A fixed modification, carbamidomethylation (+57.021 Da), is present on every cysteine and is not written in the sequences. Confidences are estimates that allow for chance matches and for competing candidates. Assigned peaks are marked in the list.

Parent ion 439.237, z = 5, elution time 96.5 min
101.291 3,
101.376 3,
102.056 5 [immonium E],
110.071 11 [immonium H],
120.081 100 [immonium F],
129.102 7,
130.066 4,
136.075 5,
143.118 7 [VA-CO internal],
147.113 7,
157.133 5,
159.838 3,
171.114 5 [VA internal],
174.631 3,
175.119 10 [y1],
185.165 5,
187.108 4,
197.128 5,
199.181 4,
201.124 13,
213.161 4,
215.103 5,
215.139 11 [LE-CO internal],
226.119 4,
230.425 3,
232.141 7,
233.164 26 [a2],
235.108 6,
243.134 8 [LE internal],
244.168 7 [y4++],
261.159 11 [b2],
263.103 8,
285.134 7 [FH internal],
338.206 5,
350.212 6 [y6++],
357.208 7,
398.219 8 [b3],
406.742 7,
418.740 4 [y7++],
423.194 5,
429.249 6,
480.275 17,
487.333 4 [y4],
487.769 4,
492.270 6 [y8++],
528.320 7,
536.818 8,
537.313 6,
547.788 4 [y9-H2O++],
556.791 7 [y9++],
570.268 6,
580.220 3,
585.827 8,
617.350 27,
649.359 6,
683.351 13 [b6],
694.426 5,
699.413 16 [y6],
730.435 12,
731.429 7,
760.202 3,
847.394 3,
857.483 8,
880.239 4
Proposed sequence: LFHVADINGLEFHPDALKR - 99%
Mods: none
Monoisotopic mass: 2191.1538 Da
Share of listed intensity explained: 50%
Cleavages seen: 9 of 18
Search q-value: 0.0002
Observed mass: 2191.149 Da
Residues the ladder does not order: L1-F2, V4-D6, I7-L10, P14-D15, A16-K18

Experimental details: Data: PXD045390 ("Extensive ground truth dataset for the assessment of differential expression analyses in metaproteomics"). The proteins were cleaved with trypsin. Run on Orbitrap Exploris 480, fragmented with HCD.